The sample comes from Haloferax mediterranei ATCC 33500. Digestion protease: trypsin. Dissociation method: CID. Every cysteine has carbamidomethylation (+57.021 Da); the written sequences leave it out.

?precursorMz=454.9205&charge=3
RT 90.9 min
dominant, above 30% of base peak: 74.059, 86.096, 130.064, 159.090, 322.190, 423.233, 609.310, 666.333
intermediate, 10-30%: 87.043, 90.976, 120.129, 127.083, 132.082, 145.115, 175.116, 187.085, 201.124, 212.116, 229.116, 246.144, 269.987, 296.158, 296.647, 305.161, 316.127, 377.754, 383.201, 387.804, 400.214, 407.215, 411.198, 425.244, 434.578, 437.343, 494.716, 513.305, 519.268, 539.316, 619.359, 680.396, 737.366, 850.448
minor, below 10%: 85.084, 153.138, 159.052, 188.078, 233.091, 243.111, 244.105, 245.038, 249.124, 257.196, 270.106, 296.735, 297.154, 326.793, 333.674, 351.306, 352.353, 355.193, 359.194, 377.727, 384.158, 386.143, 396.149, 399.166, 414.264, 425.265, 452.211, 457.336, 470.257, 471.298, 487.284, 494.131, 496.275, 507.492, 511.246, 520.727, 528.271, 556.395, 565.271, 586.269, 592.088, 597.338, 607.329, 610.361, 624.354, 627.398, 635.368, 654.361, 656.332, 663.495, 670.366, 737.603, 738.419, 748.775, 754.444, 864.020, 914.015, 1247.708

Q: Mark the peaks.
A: 175.12 y1, 322.19 y2, 423.23 y3, 609.31 y4, 305.16 y4(2+), 666.33 y5, 333.67 y5(2+), 737.37 y6, 850.45 y7, 229.12 b2, 400.21 b3, 513.31 b4, 754.44 b7, 377.73 b7(2+), 296.16 y4-18(2+), 296.65 y4-17(2+), 496.28 b4-17, 680.40 b6-17, 201.12 a2, 244.11 internal GW, 249.12 internal TF, 74.06 T immonium, 86.10 L/I immonium, 159.09 W immonium

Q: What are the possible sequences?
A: LDK[+43.0058]LLAGWTFR, probability 0.85

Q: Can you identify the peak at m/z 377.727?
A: m/z 377.727 represents b7(2+), namely the first 7 residues (LDKLLAG), charge 2+.

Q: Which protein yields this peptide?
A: 30S ribosomal protein S1 (HFX_1469, I3R4L7), residues 4 to 14.

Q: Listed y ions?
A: y1, y2, y3, y4, y5, y6 and y7.

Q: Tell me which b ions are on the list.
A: b2, b3, b4 and b7.